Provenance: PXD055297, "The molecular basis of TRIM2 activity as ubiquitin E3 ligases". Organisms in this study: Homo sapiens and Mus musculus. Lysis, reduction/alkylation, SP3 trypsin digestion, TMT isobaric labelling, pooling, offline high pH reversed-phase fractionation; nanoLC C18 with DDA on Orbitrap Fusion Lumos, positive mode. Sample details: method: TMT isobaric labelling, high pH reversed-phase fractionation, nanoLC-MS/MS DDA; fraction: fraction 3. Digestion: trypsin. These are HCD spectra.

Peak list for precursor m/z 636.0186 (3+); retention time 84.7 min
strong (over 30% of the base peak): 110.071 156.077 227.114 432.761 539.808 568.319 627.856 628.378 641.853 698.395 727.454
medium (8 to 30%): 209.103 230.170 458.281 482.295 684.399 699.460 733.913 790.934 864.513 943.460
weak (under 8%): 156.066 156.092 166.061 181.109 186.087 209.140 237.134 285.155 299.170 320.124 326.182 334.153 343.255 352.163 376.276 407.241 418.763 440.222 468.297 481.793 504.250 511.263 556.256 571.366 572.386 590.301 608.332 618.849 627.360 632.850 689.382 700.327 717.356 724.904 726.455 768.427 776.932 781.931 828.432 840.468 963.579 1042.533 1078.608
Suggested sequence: (+229.16)-IDLGVHVDGFIANVAH
Match probability: 99%
PTMs: a TMT 6/10/11-plex tag on the N-terminus; Chemical formula: C84[13C]4H137N22[15N]O24; Calculated monoisotopic mass: 1905.0311 Da; Backbone bonds with an ion: 14 of 15; Cleavage: one end was not made by the enzyme; Order not fixed by the main ion series: G4-V5
Peak assignments:
- 156.077: y1
- 227.114: y2
- 326.182: y3
- 440.222: y4
- 511.263: y5
- 828.432: y8
- 943.460: y9
- 1042.533: y10
- 590.301: y11 2+
- 343.255: b1
- 458.281: b2
- 571.366: b3
- 727.454: b5
- 864.513: b6
- 432.761: b6 2+
- 963.579: b7
- 482.295: b7 2+
- 1078.608: b8
- 539.808: b8 2+
- 568.319: b9 2+
- 641.853: b10 2+
- 698.395: b11 2+
- 733.913: b12 2+
- 790.934: b13 2+
- 840.468: b14 2+
- 209.103: y2-H2O
- 632.850: b10-H2O 2+
- 724.904: b12-H2O 2+
- 781.931: b13-H2O 2+
- 699.460: a5
- 186.087: internal AN
- 209.140: internal VH-CO
- 237.134: internal VH
- 285.155: internal ANV
- 299.170: internal IAN
- 320.124: internal DGF
- 352.163: internal HVD
- 407.241: internal LGVH
- 110.071: imm H
- 230.170: whole tag